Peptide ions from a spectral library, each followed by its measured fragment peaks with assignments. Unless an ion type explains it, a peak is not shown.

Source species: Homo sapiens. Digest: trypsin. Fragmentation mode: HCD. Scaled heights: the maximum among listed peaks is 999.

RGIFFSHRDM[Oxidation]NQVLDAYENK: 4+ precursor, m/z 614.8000
1. m=101.071 h=140 "imm(Q)"
2. m=102.055 h=126 "imm(E)"
3. m=110.072 h=489 "imm(H)"
4. m=120.081 h=768 "imm(F)"
5. m=129.102 h=999 "y1-H2O"
6. m=130.086 h=153 "y1-NH3"
7. m=136.076 h=719 "imm(Y)"
8. m=147.113 h=204 "y1"
9. m=201.124 h=118 "LD-CO internal"
10. m=229.117 h=120 "LD internal"
11. m=244.129 h=124 "y2-NH3"
12. m=261.156 h=290 "y2"
13. m=293.112 h=72 "YE internal"
14. m=327.214 h=76 "b3"
15. m=372.187 h=140 "y3-H2O"
16. m=459.887 h=90 "b11+++"
17. m=460.221 h=121 "b11+++ 13C"
18. m=474.286 h=188 "b4"
19. m=502.574 h=102 "b12+++"
20. m=553.262 h=101 "y4"
21. m=558.791 h=124 "b9++"
22. m=624.297 h=179 "y5"
23. m=708.377 h=89 "b6"
24. m=739.334 h=223 "y6"
25. m=753.355 h=168 "b12++"
26. m=852.410 h=185 "y7"
Confidence in the match: 99%

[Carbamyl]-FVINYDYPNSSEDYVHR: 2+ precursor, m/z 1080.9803
1. m=163.086 h=60 "a1"
2. m=175.119 h=89 "y1"
3. m=191.081 h=439 "b1"
4. m=228.133 h=83 "IN internal"
5. m=262.155 h=61 "a2"
6. m=290.149 h=999 "b2"
7. m=312.177 h=76 "y2"
8. m=327.201 h=56 "VIN internal"
9. m=393.140 h=44 "NYD internal"
10. m=403.233 h=450 "b3"
11. m=506.222 h=79 "INYD internal"
12. m=517.275 h=74 "b4"
13. m=574.308 h=98 "y4"
14. m=680.338 h=57 "b5"
15. m=683.805 h=67 "y11++"
16. m=778.341 h=53 "b6-NH3"
17. m=822.850 h=58 "y13++"
18. m=879.864 h=53 "y14++"
19. m=880.371 h=63 "y14++ 13C"
20. m=936.413 h=166 "y15++"
21. m=1072.461 h=97 "p-NH3++"
22. m=1203.535 h=896 "y10"
23. m=1366.591 h=284 "y11"
24. m=1481.623 h=338 "y12"
25. m=1644.682 h=82 "y13"
Confidence in the match: 99%

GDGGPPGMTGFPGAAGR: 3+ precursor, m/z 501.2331
1. m=104.053 h=81 "imm(M)"
2. m=112.087 h=32 "imm(R-NH3)"
3. m=115.087 h=65 "AA-CO internal"
4. m=120.081 h=999 "imm(F)"
5. m=127.087 h=107 "GP-CO internal"
6. m=143.081 h=186 "AA internal"
7. m=145.061 h=40 "a2"
8. m=155.081 h=285 "GP internal"
9. m=158.092 h=109 "y1-NH3"
10. m=159.076 h=32 "TG internal"
11. m=173.056 h=77 "b2"
12. m=175.119 h=162 "y1"
13. m=212.103 h=37 "GGP internal"
14. m=215.114 h=92 "y2-NH3"
15. m=226.118 h=207 "PGA internal"
16. m=230.077 h=37 "b3"
17. m=232.140 h=43 "y2"
18. m=252.134 h=96 "GPP internal"
19. m=264.648 h=450 "y6++"
20. m=269.088 h=52 "b4-H2O"
21. m=286.151 h=63 "y3-NH3"
22. m=297.155 h=70 "PGAA internal"
23. m=303.177 h=91 "y3"
24. m=374.214 h=161 "y4"
25. m=383.172 h=61 "PPGM internal"
26. m=414.209 h=43 "y5-NH3"
27. m=431.236 h=864 "y5"
28. m=484.224 h=32 "PPGMT internal"
29. m=511.262 h=73 "y6-NH3"
30. m=520.215 h=34 "b7-H2O"
31. m=528.289 h=962 "y6"
32. m=541.241 h=42 "PPGMTG internal"
33. m=675.360 h=36 "y7"
34. m=732.378 h=94 "y8"
35. m=809.322 h=37 "b10-H2O"
36. m=833.425 h=65 "y9"
37. m=1021.487 h=39 "y11"
38. m=1118.542 h=35 "y12"
Confidence in the match: 99%